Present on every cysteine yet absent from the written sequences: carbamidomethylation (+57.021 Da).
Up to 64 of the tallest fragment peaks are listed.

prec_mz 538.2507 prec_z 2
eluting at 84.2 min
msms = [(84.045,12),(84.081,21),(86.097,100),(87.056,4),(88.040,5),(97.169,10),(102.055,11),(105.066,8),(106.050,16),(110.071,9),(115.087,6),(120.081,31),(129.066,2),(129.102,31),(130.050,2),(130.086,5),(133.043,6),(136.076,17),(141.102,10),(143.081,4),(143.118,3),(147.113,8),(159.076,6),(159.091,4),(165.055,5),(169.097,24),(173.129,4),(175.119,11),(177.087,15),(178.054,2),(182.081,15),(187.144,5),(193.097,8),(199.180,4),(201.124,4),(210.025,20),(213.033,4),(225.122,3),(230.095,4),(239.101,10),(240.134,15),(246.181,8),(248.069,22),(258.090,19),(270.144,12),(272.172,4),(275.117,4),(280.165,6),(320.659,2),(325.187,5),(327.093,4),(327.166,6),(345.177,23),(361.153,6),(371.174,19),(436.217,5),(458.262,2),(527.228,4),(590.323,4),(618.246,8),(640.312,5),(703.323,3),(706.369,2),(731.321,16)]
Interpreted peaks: imm L/I = 86.097, y4 = 345.177, b2 = 248.069, int CLP = 371.174, b6 = 731.321, y1 = 106.050, int PAA = 240.134, y2 = 177.087, b5 = 618.246, b3 = 361.153, y4-18 = 327.166, imm C(cam) = 133.043, y2-18 = 159.076, y1-18 = 88.040, a6 = 703.323, y5 = 458.262
Top hit: SCLPCLPAAS [very strong]
Elemental formula: C44H74N12O15S2; Precursor error: +2.8 ppm; Bond coverage: 6 of 9; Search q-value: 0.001; Protein's organism: Homo sapiens; Neutral mass: 1074.487 Da; Stretches of unproven order: S1-C2, P4-C5, P7-A8

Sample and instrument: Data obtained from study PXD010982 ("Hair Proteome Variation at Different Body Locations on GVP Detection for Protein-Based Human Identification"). In terms of species, the sample is from Homo sapiens. Conditions of this sample: material: hair. Cleavage enzyme: trypsin. Data were collected with HCD fragmentation on Q Exactive.